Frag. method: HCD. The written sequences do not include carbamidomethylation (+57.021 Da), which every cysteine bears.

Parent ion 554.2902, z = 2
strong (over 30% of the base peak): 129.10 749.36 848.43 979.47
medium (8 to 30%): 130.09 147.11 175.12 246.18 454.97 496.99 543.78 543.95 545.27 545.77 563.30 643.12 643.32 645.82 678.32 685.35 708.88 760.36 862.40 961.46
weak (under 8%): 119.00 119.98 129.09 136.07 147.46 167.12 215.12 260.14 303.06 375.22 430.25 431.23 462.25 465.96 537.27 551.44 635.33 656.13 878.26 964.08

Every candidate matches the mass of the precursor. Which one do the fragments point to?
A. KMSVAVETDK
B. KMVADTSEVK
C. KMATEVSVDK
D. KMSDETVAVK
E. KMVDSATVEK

(B)
Count the b and y ions that match: 5 for A, 14 for B, 5 for C, 7 for D and 7 for E.

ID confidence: 99%
Fragment ions: 147.11 [y1], 246.18 [y2], 375.22 [y3], 462.25 [y4], 563.30 [y5], 678.32 [y6], 749.36 [y7], 848.43 [y8], 979.47 [y9], 260.14 [b2], 430.25 [b4], 545.27 [b5], 862.40 [b8], 961.46 [b9], 129.10 [y1-H2O], 130.09 [y1-NH3], 545.77 [prec-NH3²⁺]